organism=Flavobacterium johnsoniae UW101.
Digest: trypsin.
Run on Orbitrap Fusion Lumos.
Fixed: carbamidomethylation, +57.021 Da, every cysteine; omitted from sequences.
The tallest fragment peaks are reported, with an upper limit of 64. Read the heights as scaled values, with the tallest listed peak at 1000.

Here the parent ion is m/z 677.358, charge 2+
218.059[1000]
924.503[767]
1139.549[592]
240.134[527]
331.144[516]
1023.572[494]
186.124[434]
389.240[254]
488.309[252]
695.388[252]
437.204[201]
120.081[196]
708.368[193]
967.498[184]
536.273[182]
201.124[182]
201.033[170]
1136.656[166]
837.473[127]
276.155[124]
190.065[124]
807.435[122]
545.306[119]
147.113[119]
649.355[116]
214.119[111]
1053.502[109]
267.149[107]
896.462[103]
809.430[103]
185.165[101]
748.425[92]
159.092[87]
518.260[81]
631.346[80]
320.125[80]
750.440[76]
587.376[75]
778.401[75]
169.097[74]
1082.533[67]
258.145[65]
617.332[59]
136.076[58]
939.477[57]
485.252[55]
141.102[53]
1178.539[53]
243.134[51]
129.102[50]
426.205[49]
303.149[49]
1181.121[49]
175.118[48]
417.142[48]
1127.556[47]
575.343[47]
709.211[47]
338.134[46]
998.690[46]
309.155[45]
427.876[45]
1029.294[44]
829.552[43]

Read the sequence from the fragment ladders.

The 2+ precursor ion, m/z 677.358, has neutral mass 1352.701 Da.

y ladder from the C-terminus, baseline water + proton = 19.018:
y1 147.113: +128.095 = K
y2 276.155: +129.042 = E
y3 389.240: +113.085 = L/I
y4 488.309: +99.069 = V
y5 587.376: +99.067 = V
y6 750.440: +163.064 = Y
y7 837.473: +87.033 = S
y8 924.503: +87.030 = S
y9 1023.572: +99.069 = V
y10 1136.656: +113.084 = L/I
From: last y ion; to: whole peptide (MH+); difference: 217.05 = tentatively C(+57.02) + G, order unknown

b ladder (N-terminus first), start = proton (1.007):
b2 218.059: +217.052 = tentatively C(+57.02) + G, order unknown
b3 331.144: +113.085 = L/I

Reading, N- to C-terminus: <217.052>LVSSYVVLEK (unresolved stretches are given as masses). L is written for L/I.

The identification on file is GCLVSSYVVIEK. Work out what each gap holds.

217.052: GC(cam), 217.052 by calculation
The peptide's calculated mass is 1352.701 Da.

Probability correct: 99%
Assigned peaks:
218.059	b2
924.503	y8
331.144	b3
1023.572	y9
389.240	y3
488.309	y4
437.204	internal-VSSY
1136.656	y10
837.473	y7
276.155	y2
190.065	a2
147.113	y1
320.125	internal-SSY-H2O
750.440	y6
587.376	y5
258.145	y2-H2O
136.076	imm Y
243.134	internal-IE
129.102	y1-H2O
303.149	a3
338.134	internal-SSY
Looks chimeric with: NVGDASNPLYFR, charge 2, m/z 676.83; its peaks: y1 175.118, b2 214.119, y3 485.252, y5 695.388, y6 809.430, y7 896.462, y8 967.498, y9 1082.533, y10 1139.549